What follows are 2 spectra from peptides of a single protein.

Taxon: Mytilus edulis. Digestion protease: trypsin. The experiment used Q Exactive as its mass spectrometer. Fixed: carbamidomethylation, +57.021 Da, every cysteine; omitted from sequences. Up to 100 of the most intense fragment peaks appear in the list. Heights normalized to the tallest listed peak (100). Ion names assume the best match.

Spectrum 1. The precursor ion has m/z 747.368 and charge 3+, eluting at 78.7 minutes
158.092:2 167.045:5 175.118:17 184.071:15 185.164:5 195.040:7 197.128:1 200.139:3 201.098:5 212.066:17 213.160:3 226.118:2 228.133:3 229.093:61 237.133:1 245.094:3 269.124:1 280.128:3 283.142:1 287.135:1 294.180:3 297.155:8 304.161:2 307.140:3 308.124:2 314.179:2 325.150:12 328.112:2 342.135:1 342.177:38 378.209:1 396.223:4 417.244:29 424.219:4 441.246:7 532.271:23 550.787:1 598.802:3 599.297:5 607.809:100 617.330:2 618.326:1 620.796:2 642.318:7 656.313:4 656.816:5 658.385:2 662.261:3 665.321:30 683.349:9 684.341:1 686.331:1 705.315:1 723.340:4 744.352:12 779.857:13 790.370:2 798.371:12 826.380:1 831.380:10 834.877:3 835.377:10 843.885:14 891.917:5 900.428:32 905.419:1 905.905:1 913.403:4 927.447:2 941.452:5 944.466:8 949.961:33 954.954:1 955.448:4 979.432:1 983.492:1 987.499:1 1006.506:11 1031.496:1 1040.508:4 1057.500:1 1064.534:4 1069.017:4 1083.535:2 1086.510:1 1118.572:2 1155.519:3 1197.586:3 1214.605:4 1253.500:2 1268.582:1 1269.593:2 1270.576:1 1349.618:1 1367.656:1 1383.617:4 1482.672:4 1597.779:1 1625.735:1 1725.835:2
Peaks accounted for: 175.118 [y1] | 304.161 [y2] | 417.244 [y3] | 532.271 [y4] | 744.352 [y6] | 831.380 [y7] | 944.466 [y8] | 550.787 [y9++] | 1214.605 [y10] | 607.809 [y10++] | 665.321 [y11++] | 779.857 [y13++] | 843.885 [y14++] | 900.428 [y15++] | 949.961 [y16++] | 1006.506 [y17++] | 229.093 [b2] | 342.177 [b3] | 441.246 [b4] | 158.092 [y1-NH3] | 287.135 [y2-NH3] | 927.447 [y8-NH3] | 1083.535 [y9-NH3] | 1197.586 [y10-NH3] | 598.802 [y10-H2O++] | 599.297 [y10-NH3++] | 656.313 [y11-H2O++] | 834.877 [y14-H2O++] | 835.377 [y14-NH3++] | 891.917 [y15-NH3++] | 941.452 [y16-NH3++] | 212.066 [b2-NH3] | 325.150 [b3-NH3] | 424.219 [b4-NH3] | 201.098 [a2] | 314.179 [a3] | 185.164 [internal IV-CO] | 200.139 [internal NI-CO] | 213.160 [internal IV] | 228.133 [internal NI] | 328.112 [internal PDD] | 656.816 [y11-H2O++ M+1]
Suggested sequence: NNIVIQNDN[Deamidated]NRLSPDDIER (prob. 99%)

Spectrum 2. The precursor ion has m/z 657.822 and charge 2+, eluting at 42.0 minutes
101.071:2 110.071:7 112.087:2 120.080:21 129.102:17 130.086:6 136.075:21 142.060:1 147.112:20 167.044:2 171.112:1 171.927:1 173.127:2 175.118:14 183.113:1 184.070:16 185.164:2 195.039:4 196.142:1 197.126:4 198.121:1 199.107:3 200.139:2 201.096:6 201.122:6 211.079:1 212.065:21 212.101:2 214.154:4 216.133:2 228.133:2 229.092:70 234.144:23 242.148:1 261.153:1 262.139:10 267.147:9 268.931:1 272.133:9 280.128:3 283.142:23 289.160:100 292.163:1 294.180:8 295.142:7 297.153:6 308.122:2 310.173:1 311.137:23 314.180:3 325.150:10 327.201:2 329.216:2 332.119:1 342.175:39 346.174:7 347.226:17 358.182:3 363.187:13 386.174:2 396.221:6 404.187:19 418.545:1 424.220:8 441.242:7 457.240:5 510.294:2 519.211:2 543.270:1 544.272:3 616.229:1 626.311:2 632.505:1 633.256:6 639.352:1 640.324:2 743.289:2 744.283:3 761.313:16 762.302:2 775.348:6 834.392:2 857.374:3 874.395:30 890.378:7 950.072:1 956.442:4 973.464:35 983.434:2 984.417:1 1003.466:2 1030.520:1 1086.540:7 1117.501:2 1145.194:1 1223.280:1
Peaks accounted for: 175.118 [y1] | 289.160 [y2] | 404.187 [y3] | 519.211 [y4] | 633.256 [y5] | 761.313 [y6] | 874.395 [y7] | 973.464 [y8] | 1086.540 [y9] | 229.092 [b2] | 342.175 [b3] | 441.242 [b4] | 272.133 [y2-NH3] | 386.174 [y3-H2O] | 616.229 [y5-NH3] | 308.122 [y5-H2O++] | 744.283 [y6-NH3] | 857.374 [y7-NH3] | 956.442 [y8-NH3] | 211.079 [b2-H2O] | 212.065 [b2-NH3] | 325.150 [b3-NH3] | 424.220 [b4-NH3] | 201.096 [a2] | 314.180 [a3] | 200.139 [internal NI-CO] | 214.154 [internal IQ-CO] | 228.133 [internal NI] | 242.148 [internal IQ] | 327.201 [internal NIV] | 101.071 [Q immonium] | 112.087 [R-NH3 immonium]
Suggested sequence: NNIVIQNDN[Deamidated]NR (prob. 99%)

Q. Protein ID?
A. HSPA5 (MEDL_40066, A0A8S3T5E1).

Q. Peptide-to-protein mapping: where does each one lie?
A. NNIVIQNDNNR (539-549), NNIVIQNDNNRLSPDDIER (539-557).

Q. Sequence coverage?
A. 19 of its 679 residues (3%).